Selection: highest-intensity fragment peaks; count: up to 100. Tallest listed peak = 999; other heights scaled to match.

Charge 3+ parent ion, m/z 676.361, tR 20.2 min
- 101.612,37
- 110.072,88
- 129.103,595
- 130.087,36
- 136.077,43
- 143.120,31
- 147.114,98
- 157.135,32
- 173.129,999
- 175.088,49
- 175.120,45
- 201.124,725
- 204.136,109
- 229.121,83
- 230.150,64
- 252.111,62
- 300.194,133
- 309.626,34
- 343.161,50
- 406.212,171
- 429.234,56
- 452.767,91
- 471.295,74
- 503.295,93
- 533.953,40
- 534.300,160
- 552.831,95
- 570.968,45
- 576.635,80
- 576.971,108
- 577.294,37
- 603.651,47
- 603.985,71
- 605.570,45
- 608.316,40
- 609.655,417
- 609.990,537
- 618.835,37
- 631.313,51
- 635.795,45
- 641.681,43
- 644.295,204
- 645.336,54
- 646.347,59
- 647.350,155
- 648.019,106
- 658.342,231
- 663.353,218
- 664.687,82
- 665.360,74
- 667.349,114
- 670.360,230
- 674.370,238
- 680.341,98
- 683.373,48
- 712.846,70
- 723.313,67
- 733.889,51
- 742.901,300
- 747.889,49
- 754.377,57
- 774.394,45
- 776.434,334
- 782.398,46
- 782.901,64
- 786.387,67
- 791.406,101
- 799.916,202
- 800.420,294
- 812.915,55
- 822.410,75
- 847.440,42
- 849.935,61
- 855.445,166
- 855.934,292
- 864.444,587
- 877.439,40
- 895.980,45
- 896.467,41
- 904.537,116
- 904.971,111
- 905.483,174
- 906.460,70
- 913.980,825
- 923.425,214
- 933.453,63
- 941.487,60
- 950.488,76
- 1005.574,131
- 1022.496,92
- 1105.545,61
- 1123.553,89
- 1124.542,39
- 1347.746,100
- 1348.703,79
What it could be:
  SLVENHGGEVTKLEKW(ox)GK 0.90
Mods: oxidation on W16
Elemental formula: C89H143N25O29
Monoisotopic mass: 2026.0484 Da
Explained intensity: 76%
Bonds covered: 15 of 17
Annotation:
110.072  imm H
129.103  y1-H2O+
130.087  y1-NH3+
147.114  y1+
173.129  a2+
201.124  b2+
204.136  y2+
229.121  int(VE)
230.150  int(TK)
252.111  int(NH)
300.194  b3+
343.161  int(VEN)
406.212  y3+
429.234  b4+
452.767  y7++
503.295  y8++
534.300  y4+
552.831  y9++
576.635  y15+++
576.971  y15+++ 13C
609.655  y16+++
609.990  y16+++ 13C
645.336  y5-H2O+
647.350  y17+++
663.353  y5+
665.360  y12-H2O++
670.360  precursor-H2O+++
674.370  y12++
680.341  b6+
733.889  y13-H2O++
742.901  y13++
776.434  y6+
791.406  y14-NH3++
799.916  y14++
800.420  y14++ 13C
855.445  y15-H2O++
855.934  y15-NH3++
864.444  y15++
904.537  y7+
904.971  y16-H2O++
913.980  y16++
923.425  b9+
1005.574  y8+
1022.496  b10+
1105.545  b11-H2O+
1123.553  b11+
1347.746  y12+

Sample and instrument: The sample was sourced from Desulfofundulus sp. TPOSR. The sample: strain: TPOSR (DSM 110707); genome: GCF_011393055.1; material: cells; treatment: lactate (20 mM) as electron donor; time: mid-exponential phase. Protein digestion was performed with trypsin. Which instrument and fragmentation? Orbitrap Exploris 480 and HCD.